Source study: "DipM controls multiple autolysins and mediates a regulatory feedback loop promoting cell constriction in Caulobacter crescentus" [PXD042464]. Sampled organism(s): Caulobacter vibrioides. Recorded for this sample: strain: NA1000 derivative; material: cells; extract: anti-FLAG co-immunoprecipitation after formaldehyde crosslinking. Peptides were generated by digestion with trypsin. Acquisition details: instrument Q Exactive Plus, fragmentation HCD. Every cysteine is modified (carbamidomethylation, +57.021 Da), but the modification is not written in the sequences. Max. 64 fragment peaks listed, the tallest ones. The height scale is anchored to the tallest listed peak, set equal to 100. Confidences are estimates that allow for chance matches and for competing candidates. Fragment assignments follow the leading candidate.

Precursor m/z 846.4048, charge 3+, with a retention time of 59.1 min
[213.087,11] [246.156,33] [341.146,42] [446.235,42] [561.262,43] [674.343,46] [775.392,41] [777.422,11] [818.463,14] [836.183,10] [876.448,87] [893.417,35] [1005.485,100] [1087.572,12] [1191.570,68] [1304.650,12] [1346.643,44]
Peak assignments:
246.156  y(2)
446.235  y(4)
561.262  y(5)
674.343  y(6)
775.392  y(7)
876.448  y(8)
1005.485  y(9)
1191.570  y(10)
1304.650  y(11)
893.417  b(8)
1346.643  b(12)
213.087  int PD
341.146  int PDQ
Match: YKGLGEMNPDQLWETTLDAEAR
Confidence: 0.90
Lower-ranked matches: nothing close
Mods: none
Elemental formula: C110H169N29O38S
Precursor mass error: +0.9 ppm
Bond coverage: 10 of 21
Source protein: DNA gyrase subunit B (gyrB, B8GXQ0)
Organism: Caulobacter vibrioides
Residues whose order the peaks leave open: Y1-N8, P9-Q11, A19-E20, A21-R22